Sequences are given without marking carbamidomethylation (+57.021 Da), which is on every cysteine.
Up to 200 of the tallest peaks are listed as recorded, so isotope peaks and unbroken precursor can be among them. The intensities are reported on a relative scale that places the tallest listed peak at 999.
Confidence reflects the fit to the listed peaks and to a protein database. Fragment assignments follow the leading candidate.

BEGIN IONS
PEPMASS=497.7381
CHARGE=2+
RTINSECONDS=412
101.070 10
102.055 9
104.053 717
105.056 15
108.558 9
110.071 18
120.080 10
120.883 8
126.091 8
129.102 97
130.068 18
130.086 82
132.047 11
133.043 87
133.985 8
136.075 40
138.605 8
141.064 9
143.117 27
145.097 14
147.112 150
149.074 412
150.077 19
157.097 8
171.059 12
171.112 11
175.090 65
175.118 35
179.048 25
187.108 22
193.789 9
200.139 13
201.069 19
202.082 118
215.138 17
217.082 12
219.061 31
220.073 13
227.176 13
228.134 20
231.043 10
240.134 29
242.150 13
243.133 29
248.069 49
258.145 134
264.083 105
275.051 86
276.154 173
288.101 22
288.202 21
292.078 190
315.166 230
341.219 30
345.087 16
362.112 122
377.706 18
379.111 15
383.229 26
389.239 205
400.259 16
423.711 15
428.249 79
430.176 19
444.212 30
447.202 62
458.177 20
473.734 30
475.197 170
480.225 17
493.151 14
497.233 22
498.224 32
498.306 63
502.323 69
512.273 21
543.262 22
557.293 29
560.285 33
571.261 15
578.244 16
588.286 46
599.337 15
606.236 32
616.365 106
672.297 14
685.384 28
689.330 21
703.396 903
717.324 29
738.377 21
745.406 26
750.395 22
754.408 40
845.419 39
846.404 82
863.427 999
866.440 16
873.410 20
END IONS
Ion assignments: 147.112 (y1); 276.154 (y2); 389.239 (y3); 502.323 (y4); 616.365 (y5); 703.396 (y6); 863.427 (y7); 292.078 (b2); 379.111 (b3); 493.151 (b4); 606.236 (b5); 129.102 (y1-18); 130.086 (y1-17); 258.145 (y2-18); 599.337 (y5-17); 685.384 (y6-18); 845.419 (y7-18); 846.404 (y7-17); 264.083 (a2); 578.244 (a5); 200.139 (NL-28 internal); 202.082 (SN internal); 215.138 (LE-28 internal); 220.073 (CS-28 internal); 227.176 (LL internal); 228.134 (NL internal); 243.133 (LE internal); 248.069 (CS internal); 315.166 (SNL internal); 341.219 (NLL internal); 362.112 (CSN internal); 428.249 (SNLL internal); 475.197 (CSNL internal); 102.055 (immonium E); 104.053 (immonium M); 133.043 (immonium C(cam)); 105.056 (immonium M isotope)
Possible peptides: {"MCSNLLEK": 0.99}
PTMs: only the fixed ones
Chemical formula: C40H71N11O14S2
Share of listed intensity explained: 74%
Order taken from the database: none

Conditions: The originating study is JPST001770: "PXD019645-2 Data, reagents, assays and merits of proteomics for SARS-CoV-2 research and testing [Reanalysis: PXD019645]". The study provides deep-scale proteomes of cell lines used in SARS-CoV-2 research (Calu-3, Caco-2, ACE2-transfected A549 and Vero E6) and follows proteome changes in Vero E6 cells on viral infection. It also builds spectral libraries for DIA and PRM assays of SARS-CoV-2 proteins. Proteolytic enzyme: trypsin. The instrument was Orbitrap Fusion Lumos.